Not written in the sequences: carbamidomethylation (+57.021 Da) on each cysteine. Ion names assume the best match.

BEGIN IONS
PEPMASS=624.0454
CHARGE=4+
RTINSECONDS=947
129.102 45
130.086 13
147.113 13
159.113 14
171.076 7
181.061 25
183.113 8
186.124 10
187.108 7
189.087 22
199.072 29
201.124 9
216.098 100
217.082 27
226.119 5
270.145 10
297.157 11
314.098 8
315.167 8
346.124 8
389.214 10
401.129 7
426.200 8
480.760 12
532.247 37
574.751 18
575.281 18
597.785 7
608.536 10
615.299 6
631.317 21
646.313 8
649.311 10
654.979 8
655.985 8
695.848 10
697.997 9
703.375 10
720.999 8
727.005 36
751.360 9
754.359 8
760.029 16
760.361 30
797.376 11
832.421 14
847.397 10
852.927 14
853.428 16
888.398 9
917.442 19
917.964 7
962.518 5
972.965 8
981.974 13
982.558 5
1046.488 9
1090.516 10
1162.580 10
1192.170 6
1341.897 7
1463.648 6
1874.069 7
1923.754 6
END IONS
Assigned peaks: y1-H2O+ 129.102; y1-NH3+ 130.086; y1+ 147.113; int. VS-CO 159.113; int. GK 186.124; int. VS 187.108; int. SE-CO 189.087; b2-NH3+ 199.072; b2+ 216.098; int. SE 217.082; b3-H2O+ 297.157; b3+ 315.167; int. SEE 346.124; y4+ 389.214; y9++ 480.760; y6+ 575.281; y12++ 646.313; y18+++ 654.979; y13++ 695.848; y19+++ 697.997; y7+ 703.375; y20+++ 727.005; y14-H2O++ 751.360; y21+++ 760.029; y14++ 760.361; y8+ 832.421; y16++ 852.927; y16++ 13C 853.428; y17++ 917.442; y18-H2O++ 972.965; y18++ 981.974; y19++ 1046.488; y11+ 1162.580
Possible identities: {"SQVSEEEGKEVESDKEKGEGGQK": "firm, 99%"}
Formula: C100H165N29O45 | Calculated monoisotopic mass: 2492.1514 Da | Bonds covered: 16 of 22 | Source protein: Protein 4.1 (EPB41, P11171) | Precursor neutral mass: 2492.152 Da | Residues the ladder does not order: S1-Q2, G8-K9, S13-D14, G18-E19, G20-Q22

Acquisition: Material from Homo sapiens was analysed. For digestion, trypsin was used. Acquired with HCD fragmentation.